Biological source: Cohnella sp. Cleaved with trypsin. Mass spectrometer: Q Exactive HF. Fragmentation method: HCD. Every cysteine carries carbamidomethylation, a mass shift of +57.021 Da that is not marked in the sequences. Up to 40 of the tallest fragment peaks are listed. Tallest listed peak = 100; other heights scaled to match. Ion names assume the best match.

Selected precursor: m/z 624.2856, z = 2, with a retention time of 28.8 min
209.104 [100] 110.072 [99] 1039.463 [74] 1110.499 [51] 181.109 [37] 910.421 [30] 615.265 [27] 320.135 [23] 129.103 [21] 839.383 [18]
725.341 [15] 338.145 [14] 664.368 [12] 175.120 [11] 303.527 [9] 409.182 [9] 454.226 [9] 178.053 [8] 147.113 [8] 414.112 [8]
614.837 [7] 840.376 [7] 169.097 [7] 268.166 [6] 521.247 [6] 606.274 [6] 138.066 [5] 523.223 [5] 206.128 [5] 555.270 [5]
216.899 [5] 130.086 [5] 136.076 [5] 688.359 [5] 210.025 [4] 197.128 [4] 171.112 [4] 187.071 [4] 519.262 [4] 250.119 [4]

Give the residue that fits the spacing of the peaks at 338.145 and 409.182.
Here the gap is 71.037, a match for alanine (A) with its residue mass of 71.037.

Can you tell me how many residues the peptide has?
Residue count: 11.

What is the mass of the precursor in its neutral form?
In daltons, 1246.557, from (m/z − 1.00728) × 2.

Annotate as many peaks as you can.
Imm-H at 110.072, y1 at 175.120, a2 at 181.109, b2 at 209.104, b3-H2O at 320.135, b3 at 338.145, b4 at 409.182, y4 at 521.247, b5 at 523.223, y6 at 725.341, y7 at 839.383, y8 at 910.421, y9 at 1039.463, y10 at 1110.499

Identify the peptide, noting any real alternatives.
HAQ(deam)ANGFSCVR (confidence 0.99)

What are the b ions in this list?
b2, b3, b4 and b5.